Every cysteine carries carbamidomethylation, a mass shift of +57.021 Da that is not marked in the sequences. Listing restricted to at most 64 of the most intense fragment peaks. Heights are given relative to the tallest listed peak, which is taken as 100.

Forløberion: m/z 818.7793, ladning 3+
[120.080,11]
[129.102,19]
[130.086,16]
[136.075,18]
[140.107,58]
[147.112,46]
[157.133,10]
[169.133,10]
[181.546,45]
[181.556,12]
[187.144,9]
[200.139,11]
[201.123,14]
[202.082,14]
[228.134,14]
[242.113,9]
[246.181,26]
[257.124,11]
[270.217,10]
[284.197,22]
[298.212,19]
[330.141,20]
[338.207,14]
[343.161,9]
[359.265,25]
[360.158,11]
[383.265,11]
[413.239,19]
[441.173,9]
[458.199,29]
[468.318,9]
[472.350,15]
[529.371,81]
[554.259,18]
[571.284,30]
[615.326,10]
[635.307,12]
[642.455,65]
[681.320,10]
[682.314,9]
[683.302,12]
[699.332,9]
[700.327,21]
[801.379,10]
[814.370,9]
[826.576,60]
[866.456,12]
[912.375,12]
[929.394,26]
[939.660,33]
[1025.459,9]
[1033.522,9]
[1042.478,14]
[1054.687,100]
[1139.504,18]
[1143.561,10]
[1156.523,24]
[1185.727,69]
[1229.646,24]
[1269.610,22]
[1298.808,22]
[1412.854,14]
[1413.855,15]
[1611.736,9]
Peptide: SNQQLENDLNLMDIK[Propionyl]IGLLVK (90%)
Calculated mass: 2453.3200 Da
Error: -1.6 ppm
Bonds covered: 19 of 20
Order not fixed by the main ion series: S1-N2
Matched peaks: y1 = 147.112, y2 = 246.181, y3 = 359.265, y4 = 472.350, y5 = 529.371, y6 = 642.455, y7 = 826.576, y8 = 939.660, y9 = 1054.687, y10 = 1185.727, y11 = 1298.808, y12 = 1412.854, b2 = 202.082, b3 = 330.141, b4 = 458.199, b5 = 571.284, b6 = 700.327, b7 = 814.370, b8 = 929.394, b9 = 1042.478, b10 = 1156.523, b11 = 1269.610, y1-H2O = 129.102, y1-NH3 = 130.086, b4-NH3 = 441.173, b5-NH3 = 554.259, b6-H2O = 682.314, b6-NH3 = 683.302, b8-NH3 = 912.375, b9-NH3 = 1025.459, b10-NH3 = 1139.504, b14-NH3 = 1611.736, internal-LN-CO = 200.139, internal-LN = 228.134, internal-QQ = 257.124, internal-IK[Propionyl]-CO = 270.217, internal-IGL = 284.197, internal-IK[Propionyl] = 298.212, internal-NDL = 343.161, internal-LMD = 360.158, internal-GLLV = 383.265, internal-DIK[Propionyl] = 413.239, internal-IK[Propionyl]IG = 468.318, y12 isotope = 1413.855

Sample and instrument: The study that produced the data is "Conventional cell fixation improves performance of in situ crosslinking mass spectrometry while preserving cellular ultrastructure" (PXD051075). The study's record names Escherichia coli and Homo sapiens. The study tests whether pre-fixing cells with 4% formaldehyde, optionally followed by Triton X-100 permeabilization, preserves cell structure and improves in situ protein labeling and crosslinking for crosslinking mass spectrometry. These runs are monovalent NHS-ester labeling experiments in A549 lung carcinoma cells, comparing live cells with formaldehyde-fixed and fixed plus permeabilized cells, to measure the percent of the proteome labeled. Proteins were cut into peptides with trypsin. Instrument: Orbitrap Eclipse, HCD.